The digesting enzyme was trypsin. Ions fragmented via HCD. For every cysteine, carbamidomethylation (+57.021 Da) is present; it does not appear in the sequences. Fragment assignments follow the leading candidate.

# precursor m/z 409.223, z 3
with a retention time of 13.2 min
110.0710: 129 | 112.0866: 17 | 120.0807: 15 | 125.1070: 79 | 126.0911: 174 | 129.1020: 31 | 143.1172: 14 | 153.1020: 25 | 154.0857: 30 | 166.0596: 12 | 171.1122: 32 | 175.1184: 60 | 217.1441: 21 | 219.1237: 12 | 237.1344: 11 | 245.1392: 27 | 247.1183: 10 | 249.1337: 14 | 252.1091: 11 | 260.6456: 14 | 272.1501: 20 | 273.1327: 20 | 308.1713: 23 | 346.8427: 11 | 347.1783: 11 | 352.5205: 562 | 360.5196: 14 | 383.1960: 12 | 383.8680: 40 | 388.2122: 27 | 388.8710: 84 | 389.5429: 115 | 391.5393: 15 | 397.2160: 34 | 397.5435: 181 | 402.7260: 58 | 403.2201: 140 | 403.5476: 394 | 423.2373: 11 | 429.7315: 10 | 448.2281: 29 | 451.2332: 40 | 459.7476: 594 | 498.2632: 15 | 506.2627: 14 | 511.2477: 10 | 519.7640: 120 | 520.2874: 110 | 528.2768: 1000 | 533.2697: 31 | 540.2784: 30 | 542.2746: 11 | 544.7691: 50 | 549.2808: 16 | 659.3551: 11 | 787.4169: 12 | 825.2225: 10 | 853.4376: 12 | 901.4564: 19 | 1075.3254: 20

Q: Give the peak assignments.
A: [(175.1184, "y1"), (423.2373, "y3"), (520.2874, "y4"), (260.6456, "y4(2+)"), (402.7260, "y6(2+)"), (459.7476, "y7(2+)"), (528.2768, "y8(2+)"), (352.5205, "y8(3+)"), (171.1122, "b1"), (308.1713, "b2"), (659.3551, "y5-NH3"), (787.4169, "y6-NH3"), (901.4564, "y7-NH3"), (451.2332, "y7-NH3(2+)"), (519.7640, "y8-NH3(2+)"), (143.1172, "a1"), (403.2201, "precursor-H2O(3+)"), (403.5476, "precursor-NH3(3+)"), (252.1091, "HN internal"), (110.0710, "H immonium"), (112.0866, "R-NH3 immonium"), (120.0807, "F immonium")]

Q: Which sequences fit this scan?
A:
  [+42.0106]-KHNQRPTFR (confident)